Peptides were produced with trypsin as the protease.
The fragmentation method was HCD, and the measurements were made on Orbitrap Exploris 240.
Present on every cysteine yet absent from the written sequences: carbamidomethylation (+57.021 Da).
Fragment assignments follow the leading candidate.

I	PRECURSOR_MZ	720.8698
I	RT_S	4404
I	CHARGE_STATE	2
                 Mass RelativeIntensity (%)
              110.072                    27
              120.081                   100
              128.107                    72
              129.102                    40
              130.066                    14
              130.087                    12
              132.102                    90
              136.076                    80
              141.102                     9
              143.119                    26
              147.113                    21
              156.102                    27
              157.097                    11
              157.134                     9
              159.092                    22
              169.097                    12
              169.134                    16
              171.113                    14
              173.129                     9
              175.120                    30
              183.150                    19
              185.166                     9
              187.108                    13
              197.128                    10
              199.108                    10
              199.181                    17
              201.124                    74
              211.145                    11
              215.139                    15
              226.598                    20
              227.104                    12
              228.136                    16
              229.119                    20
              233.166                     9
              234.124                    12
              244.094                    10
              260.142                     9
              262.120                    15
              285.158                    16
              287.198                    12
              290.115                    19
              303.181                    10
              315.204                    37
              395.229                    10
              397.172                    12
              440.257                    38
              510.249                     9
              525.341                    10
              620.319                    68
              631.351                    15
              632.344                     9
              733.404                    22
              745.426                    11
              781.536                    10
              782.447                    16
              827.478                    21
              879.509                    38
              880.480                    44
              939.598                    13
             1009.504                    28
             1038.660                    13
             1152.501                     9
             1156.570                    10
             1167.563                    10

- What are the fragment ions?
  120.081 [immonium F]; 143.119 [a2]; 171.113 [b2]; 175.120 [y1]; 285.158 [b3]; 620.319 [y6]; 733.404 [y7]; 880.480 [y8]; 1009.504 [y9]; 1156.570 [y10]

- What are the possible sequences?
  - GLNFEFLPFGSGR, 99%

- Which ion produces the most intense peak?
  The peak at m/z 120.081 comes from immonium F, that is, the immonium ion of phenylalanine.

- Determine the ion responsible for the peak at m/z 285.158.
  m/z 285.158 represents b3, namely the first 3 residues (GLN), charge 1+.